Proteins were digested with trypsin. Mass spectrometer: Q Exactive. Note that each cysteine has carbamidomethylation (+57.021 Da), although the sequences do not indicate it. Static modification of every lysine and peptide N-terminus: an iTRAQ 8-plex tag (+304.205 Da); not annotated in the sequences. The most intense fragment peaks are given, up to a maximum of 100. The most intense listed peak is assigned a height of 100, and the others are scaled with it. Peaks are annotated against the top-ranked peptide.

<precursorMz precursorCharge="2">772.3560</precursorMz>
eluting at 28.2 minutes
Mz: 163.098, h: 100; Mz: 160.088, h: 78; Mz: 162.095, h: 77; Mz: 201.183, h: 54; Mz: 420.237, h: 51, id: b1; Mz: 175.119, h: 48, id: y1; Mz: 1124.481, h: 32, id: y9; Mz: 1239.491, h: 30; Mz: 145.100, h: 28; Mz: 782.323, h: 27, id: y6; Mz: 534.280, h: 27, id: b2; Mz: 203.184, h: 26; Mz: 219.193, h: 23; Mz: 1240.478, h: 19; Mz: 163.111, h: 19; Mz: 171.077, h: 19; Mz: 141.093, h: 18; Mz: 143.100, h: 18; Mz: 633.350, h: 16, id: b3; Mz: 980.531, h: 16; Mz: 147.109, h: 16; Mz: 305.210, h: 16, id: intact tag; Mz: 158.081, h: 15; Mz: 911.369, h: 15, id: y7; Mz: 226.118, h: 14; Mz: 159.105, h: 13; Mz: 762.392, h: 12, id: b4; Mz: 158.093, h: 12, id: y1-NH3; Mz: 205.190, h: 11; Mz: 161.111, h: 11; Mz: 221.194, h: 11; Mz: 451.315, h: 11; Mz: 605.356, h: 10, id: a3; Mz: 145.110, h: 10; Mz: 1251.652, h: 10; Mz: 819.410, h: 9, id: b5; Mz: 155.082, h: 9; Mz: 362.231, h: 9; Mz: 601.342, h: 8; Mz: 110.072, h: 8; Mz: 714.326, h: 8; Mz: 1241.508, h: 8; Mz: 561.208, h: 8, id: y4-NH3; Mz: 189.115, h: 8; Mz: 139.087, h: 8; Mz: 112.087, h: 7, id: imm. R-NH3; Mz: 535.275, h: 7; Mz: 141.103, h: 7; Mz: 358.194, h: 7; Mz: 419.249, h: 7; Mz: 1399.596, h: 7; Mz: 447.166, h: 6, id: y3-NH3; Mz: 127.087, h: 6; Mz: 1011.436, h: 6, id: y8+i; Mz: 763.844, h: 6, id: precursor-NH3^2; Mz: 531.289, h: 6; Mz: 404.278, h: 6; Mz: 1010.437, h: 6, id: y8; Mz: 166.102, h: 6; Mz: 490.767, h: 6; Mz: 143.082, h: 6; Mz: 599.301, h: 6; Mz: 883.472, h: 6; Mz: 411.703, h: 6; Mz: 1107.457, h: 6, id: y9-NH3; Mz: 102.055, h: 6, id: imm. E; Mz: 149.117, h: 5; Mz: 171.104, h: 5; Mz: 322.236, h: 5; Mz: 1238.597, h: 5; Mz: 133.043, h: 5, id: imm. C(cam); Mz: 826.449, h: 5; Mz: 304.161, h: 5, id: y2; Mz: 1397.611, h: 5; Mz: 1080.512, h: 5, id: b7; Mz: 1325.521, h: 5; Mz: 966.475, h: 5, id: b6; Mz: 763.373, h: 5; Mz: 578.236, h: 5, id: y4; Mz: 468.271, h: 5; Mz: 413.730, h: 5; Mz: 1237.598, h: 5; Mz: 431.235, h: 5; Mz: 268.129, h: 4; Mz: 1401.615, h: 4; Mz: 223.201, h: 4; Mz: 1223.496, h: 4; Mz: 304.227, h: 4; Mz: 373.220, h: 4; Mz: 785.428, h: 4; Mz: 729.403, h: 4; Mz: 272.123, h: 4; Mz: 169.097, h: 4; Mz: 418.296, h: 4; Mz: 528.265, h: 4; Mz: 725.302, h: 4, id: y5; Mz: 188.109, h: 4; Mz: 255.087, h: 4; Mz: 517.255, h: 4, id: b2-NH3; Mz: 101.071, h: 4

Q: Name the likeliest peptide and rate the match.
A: DNVEGFNCER
Assignment confidence: firm, 99%

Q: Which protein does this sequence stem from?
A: Laminin subunit gamma-1 (LAMC1, P11047), residues 467 to 476.

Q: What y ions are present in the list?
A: y1, y2, y4, y5, y6, y7, y8 and y9.

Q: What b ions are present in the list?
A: b1, b2, b3, b4, b5, b6 and b7.